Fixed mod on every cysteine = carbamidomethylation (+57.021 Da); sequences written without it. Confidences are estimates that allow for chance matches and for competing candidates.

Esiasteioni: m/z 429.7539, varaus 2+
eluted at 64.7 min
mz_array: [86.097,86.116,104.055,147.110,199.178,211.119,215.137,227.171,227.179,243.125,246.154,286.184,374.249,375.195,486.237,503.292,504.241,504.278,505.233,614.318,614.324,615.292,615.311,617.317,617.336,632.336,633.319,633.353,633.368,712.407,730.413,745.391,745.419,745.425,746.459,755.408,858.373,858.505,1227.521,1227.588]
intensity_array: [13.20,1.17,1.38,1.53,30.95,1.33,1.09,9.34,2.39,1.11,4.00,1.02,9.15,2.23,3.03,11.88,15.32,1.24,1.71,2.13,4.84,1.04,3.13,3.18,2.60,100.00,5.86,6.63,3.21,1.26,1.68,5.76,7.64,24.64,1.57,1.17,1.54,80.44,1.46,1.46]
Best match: IIEEARK, probability 98%
PTMs: none | Monoisotopic mass: 857.4971 Da | Error: -4.4 ppm | Explained intensity: 71% | Bond coverage: 5 of 6 | Measured neutral mass: 857.493 Da | Residues whose order the peaks leave open: A5-R6
Assignments:
- 86.097: immonium L/I
- 147.110: y1
- 199.178: a2
- 227.179: b2
- 286.184: y2-NH3
- 374.249: y3
- 503.292: y4
- 614.324: y5-H2O
- 615.311: y5-NH3
- 632.336: y5
- 712.407: b6
- 745.419: y6
- 858.505: prec

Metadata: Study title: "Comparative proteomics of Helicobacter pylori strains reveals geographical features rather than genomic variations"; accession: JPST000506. Sample conditions: organism: Helicobacter pylori. Proteolytic enzyme: trypsin.